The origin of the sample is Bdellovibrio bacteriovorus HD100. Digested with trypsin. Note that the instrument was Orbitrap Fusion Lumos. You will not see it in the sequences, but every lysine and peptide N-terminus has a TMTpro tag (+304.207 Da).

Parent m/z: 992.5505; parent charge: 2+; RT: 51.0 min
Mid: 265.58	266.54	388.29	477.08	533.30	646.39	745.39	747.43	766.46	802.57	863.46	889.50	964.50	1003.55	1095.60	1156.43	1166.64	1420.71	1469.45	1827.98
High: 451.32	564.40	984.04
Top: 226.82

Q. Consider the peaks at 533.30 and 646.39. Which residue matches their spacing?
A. The spacing of 113.09 matches leucine or isoleucine (L/I), whose residue mass is 113.08.

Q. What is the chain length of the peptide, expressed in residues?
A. Residues: 13.

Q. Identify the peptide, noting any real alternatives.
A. NNLTAANNTSDLK
Assignment confidence: near certain, 99%

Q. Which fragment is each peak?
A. 451.32 y(1), 533.30 b(2), 564.40 y(2), 646.39 b(3), 747.43 b(4), 766.46 y(4), 889.50 b(6), 984.04 precursor-17^2+, 1003.55 b(7), 1095.60 y(7), 1166.64 y(8), 1420.71 b(11)

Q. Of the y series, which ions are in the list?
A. y1, y2, y4, y7 and y8.

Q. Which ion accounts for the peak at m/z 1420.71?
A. The peak at m/z 1420.71 is the ion b(11), which here means the first 11 residues (NNLTAANNTSD), charge 1+.

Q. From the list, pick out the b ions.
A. b2, b3, b4, b6, b7 and b11.

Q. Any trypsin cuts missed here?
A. None present.